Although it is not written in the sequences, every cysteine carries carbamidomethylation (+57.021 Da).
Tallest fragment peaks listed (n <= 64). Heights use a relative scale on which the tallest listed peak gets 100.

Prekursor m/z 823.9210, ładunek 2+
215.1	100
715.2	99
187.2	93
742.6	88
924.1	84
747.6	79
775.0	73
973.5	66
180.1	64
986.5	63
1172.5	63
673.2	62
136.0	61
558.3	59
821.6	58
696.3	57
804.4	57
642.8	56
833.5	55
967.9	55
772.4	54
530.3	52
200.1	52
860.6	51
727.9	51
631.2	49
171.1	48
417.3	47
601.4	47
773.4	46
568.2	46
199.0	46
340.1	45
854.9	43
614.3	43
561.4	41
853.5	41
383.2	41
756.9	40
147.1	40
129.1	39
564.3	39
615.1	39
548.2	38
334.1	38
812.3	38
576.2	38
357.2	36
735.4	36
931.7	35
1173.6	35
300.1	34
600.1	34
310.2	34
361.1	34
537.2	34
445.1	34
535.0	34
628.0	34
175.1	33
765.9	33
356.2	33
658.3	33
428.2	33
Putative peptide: TLIM(+15.99)GETLVDYTFK
Probability correct: 99%
Molecular formula: C75H119N15O24S; Calculated monoisotopic mass: 1645.8273 Da; Precursor error: +0.1 ppm; Share of listed intensity explained: 21%; Protein: Uncharacterized protein (Tery_0153, Q11A26); Residues: 152-165; Observed mass: 1645.827 Da
Peaks accounted for: 129.1 y1-H2O; 136.0 Imm-Y; 147.1 y1; 187.2 a2; 215.1 b2; 558.3 y4; 673.2 y5; 772.4 y6; 986.5 y8; 1172.5 y10; 1173.6 y10 M+1

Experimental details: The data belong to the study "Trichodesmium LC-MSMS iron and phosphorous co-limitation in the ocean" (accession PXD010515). Organism of origin: Trichodesmium erythraeum IMS101. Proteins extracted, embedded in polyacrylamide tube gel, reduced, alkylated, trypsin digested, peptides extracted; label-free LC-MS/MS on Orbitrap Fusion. Recorded for this sample: strain: IMS101. Proteolysis: trypsin. Spectra were acquired on Orbitrap Fusion. Fragment masses are of low resolution, good to about 0.5 m/z.